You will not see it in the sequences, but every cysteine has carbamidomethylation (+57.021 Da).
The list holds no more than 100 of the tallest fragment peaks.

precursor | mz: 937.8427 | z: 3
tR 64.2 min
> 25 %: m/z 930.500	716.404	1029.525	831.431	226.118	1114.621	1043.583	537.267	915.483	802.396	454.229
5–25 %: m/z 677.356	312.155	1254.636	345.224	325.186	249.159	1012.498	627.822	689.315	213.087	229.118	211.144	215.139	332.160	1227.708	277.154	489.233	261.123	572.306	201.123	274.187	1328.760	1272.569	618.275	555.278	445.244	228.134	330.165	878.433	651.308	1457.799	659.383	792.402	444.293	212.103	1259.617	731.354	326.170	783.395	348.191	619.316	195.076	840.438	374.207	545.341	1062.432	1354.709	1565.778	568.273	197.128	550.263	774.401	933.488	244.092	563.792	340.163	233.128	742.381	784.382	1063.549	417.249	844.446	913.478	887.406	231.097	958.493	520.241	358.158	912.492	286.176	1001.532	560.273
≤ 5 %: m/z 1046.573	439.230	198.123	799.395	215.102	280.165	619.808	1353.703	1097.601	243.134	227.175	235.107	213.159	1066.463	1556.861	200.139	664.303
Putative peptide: APYIDEILNPQVETLAIVDGNTVAVR picked at isotope +1, probability 90%
Monoisotopic mass: 2809.4862 Da | Intensity explained: 79% | Order taken from the database: A1-Y3, P10-Q11, V25-R26
Matched peaks:
197.128  int(TL-H2O)
198.123  int(PQ-CO)
200.139  int(LN-CO)
201.123  int(TV)
212.103  int(NP)
213.087  int(ET-H2O)
213.159  int(IV)
215.102  int(VD)
215.139  int(TL)
226.118  int(PQ)
227.175  int(IL)
228.134  int(LN)
229.118  int(ID)
231.097  int(ET)
233.128  int(PY-CO)
243.134  int(EI)
249.159  int(YI-CO)
261.123  int(PY)
274.187  y2
277.154  int(YI)
286.176  int(TLA)
312.155  int(VET-H2O)
325.186  int(LNP)
330.165  int(VET)
332.160  b3
340.163  int(NPQ)
345.224  y3
358.158  int(IDE)
374.207  int(PYI)
417.249  a4
439.230  int(NPQV)
444.293  y4
445.244  b4
454.229  int(PQVE)
489.233  int(PYID)
545.341  y5
555.278  int(PQVET)
560.273  b5
618.275  int(PYIDE)
659.383  y6
689.315  b6
716.404  y7
774.401  a7
784.382  b7-H2O
802.396  b7
831.431  y8
912.492  y9-H2O
913.478  y9-NH3
915.483  b8
930.500  y9
1001.532  a9
1012.498  b9-NH3
1029.525  b9
1043.583  y10
1097.601  y11-NH3
1114.621  y11
1227.708  y12
1254.636  b11
1328.760  y13
1353.703  b12
1354.709  b12+i
1457.799  y14
1556.861  y15
1565.778  b14-H2O

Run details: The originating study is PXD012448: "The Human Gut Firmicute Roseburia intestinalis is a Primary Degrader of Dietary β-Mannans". Sample from Roseburia intestinalis L1-82. Mid-exponential cultures; bead-beating lysis, TCA precipitation, SDS-PAGE cut into five slices, in-gel tryptic digestion, C18 ZipTip desalting; nanoLC-MS/MS on Q Exactive; MaxQuant label-free quantification. Experimental condition: strain: L1-82; genome: PRJNA30005; medium: YCFA with 0.5% glucose; time: mid-exponential phase. Digestion enzyme: trypsin. Which instrument and fragmentation? Q Exactive and HCD.